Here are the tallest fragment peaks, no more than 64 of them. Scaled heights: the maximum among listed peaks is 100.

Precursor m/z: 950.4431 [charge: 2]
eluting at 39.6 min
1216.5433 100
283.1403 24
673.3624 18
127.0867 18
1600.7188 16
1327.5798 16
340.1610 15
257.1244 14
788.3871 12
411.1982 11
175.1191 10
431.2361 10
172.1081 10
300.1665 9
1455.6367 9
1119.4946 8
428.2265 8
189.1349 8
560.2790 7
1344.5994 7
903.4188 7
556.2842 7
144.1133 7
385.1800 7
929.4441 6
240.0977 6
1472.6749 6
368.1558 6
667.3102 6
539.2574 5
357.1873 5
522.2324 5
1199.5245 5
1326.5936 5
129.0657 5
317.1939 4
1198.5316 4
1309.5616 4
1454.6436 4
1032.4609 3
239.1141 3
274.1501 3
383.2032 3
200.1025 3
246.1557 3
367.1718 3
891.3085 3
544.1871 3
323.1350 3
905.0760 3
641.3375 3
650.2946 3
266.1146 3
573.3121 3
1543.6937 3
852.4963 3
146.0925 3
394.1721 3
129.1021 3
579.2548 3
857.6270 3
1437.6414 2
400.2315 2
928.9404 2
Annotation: y1 +R = 175.1191, y2 +A = 246.1557, y3 +A = 317.1939, y4 +N = 431.2361, y5 +E = 560.2790, y6 +I = 673.3624, y7 +D = 788.3871, y8 +D = 903.4188, y9 +E = 1032.4609, y10 +S = 1119.4946, y11 +P = 1216.5433, y12 +Q = 1344.5994, y13 +Q = 1472.6749, y14 +A = 1543.6937, y15 +G = 1600.7188, b2 +K[+43.0058]Q = 300.1665, b3 +G = 357.1873, b4 +A = 428.2265, b5 +Q = 556.2842, y11-H2O = 1198.5316, y11-NH3 = 1199.5245, y12-H2O = 1326.5936, y12-NH3 = 1327.5798, y13-H2O = 1454.6436, y13-NH3 = 1455.6367, b2-NH3 = 283.1403, b3-NH3 = 340.1610, b4-NH3 = 411.1982, b5-NH3 = 539.2574, b6-NH3 = 667.3102, a1 = 144.1133, a4 = 400.2315, internal GA = 129.0657, internal AQ-CO = 172.1081, internal AQ = 200.1025, internal QQ = 257.1244, internal QGAQ = 385.1800, internal PSEDD = 544.1871
Best match: K[+43.0058]QGAQQPSEDDIENAAR
ID confidence: 80%
Also possible: [+43.0058]-KQGAQQPSEDDIENAAR (prob. 10%)
Protein match: Preoptic area regulatory factor 2 (PTSG_00409, F2TWE2) | Protein positions: 356-372 | Species: Salpingoeca rosetta | Precursor neutral mass: 1898.872 Da

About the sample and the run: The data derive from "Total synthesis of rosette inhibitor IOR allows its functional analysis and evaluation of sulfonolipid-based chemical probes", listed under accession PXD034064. enzyme=trypsin.